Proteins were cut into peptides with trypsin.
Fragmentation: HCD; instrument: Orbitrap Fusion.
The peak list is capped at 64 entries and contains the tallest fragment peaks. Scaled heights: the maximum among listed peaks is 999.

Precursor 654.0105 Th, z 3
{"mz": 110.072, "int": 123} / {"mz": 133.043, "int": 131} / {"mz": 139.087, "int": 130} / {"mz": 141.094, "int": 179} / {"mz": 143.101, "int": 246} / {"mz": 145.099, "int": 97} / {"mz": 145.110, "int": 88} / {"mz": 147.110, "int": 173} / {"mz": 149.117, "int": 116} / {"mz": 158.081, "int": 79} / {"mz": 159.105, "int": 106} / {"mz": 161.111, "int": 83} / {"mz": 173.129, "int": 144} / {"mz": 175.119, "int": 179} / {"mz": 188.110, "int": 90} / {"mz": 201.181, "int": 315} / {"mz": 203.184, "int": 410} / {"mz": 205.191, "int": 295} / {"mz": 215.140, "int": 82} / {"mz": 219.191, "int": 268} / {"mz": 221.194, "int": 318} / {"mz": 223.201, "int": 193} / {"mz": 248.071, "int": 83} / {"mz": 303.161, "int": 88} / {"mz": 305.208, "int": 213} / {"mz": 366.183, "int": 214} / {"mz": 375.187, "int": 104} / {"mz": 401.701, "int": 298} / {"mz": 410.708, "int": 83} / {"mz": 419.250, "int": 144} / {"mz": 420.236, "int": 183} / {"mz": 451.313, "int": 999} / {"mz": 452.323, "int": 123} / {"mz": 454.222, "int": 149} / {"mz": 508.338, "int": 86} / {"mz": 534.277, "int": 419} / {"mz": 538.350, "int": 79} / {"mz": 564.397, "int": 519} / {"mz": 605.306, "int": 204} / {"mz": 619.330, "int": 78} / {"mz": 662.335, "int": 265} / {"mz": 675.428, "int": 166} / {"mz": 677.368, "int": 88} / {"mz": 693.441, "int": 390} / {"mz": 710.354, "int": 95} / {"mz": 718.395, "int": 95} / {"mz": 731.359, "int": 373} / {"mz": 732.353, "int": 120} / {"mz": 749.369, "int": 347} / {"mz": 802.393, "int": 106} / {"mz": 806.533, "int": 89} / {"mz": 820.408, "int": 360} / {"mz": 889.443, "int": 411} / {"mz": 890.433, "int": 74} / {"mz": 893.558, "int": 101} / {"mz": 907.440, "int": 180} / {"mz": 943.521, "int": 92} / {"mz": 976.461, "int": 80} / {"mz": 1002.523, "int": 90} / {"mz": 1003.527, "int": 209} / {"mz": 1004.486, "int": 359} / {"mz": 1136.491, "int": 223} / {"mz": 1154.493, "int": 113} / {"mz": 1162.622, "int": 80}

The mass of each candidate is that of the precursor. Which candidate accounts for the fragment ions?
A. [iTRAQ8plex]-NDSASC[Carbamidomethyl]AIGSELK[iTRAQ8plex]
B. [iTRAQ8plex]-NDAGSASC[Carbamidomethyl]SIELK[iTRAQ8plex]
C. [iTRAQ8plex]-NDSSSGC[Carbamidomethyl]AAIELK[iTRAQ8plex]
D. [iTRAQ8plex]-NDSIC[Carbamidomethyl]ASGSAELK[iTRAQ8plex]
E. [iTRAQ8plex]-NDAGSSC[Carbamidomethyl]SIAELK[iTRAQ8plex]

B = [iTRAQ8plex]-NDAGSASC[Carbamidomethyl]SIELK[iTRAQ8plex].

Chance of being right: 99%
Fragment matches: 451.313 (y_1+); 564.397 (y_2+); 693.441 (y_3+); 806.533 (y_4+); 893.558 (y_5+); 419.250 (b_1+); 534.277 (b_2+); 605.306 (b_3+); 662.335 (b_4+); 749.369 (b_5+); 820.408 (b_6+); 907.440 (b_7+); 1154.493 (b_9+); 675.428 (y_3-H2O+); 731.359 (b_5-H2O+); 732.353 (b_5-NH3+); 802.393 (b_6-H2O+); 889.443 (b_7-H2O+); 1136.491 (b_9-H2O+); 133.043 (imm(C(cam))); 305.208 (cleaved tag)